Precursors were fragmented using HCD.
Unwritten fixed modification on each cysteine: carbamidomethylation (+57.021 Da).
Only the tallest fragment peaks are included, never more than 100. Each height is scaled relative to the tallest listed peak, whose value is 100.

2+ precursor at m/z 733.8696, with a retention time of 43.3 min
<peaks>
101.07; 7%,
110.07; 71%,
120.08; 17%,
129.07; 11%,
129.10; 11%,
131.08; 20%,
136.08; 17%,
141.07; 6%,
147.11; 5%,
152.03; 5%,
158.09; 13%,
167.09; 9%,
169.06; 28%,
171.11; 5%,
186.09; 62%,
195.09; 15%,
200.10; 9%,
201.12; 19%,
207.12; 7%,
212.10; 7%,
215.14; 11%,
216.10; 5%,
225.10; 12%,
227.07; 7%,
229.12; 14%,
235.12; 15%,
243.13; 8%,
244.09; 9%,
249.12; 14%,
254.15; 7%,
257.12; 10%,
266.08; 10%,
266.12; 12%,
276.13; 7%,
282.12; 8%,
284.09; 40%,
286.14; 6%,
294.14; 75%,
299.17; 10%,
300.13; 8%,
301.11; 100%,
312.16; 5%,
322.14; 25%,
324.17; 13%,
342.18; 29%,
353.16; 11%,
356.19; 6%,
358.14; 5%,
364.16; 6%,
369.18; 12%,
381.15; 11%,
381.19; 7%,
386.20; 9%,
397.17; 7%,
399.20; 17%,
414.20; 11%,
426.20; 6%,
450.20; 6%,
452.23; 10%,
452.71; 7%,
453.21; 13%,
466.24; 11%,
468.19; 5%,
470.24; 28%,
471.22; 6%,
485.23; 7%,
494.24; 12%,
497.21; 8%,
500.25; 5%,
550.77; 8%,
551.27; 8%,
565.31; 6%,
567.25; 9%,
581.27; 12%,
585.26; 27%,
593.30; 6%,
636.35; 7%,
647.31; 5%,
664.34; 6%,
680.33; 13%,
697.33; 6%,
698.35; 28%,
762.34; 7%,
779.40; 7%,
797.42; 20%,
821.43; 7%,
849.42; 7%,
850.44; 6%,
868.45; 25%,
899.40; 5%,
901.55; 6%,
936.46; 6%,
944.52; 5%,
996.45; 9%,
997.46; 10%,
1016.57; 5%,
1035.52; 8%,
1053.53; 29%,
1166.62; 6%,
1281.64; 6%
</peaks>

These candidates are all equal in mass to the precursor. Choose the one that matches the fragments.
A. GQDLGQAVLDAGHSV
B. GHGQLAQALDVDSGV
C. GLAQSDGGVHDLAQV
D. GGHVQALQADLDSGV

A; GQDLGQAVLDAGHSV. b and y ion matches: 14 for A, 1 for B, 1 for C and 0 for D.

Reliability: 0.99
Fragment ions: 342.18 = y3, 399.20 = y4, 470.24 = y5, 585.26 = y6, 698.35 = y7, 797.42 = y8, 868.45 = y9, 1053.53 = y11, 1166.62 = y12, 1281.64 = y13, 186.09 = b2, 301.11 = b3, 414.20 = b4, 471.22 = b5, 324.17 = y3-H2O, 381.19 = y4-H2O, 452.23 = y5-H2O, 567.25 = y6-H2O, 680.33 = y7-H2O, 779.40 = y8-H2O, 850.44 = y9-H2O, 1035.52 = y11-H2O, 169.06 = b2-NH3, 284.09 = b3-NH3, 397.17 = b4-NH3, 453.21 = b5-H2O, 581.27 = b6-H2O, 158.09 = a2, 386.20 = a4, 129.07 = int AG, 167.09 = int GH-CO, 171.11 = int LG, 195.09 = int GH, 200.10 = int QA, 201.12 = int DL-CO, 216.10 = int QD-CO, 225.10 = int HS, 229.12 = int DL, 244.09 = int QD, 257.12 = int GQA, 266.12 = int AGH, 282.12 = int GHS, 286.14 = int DLG, 299.17 = int LGQ, 353.16 = int AGHS, 356.19 = int GQAV, 381.15 = int DAGH, 101.07 = Q immonium, 110.07 = H immonium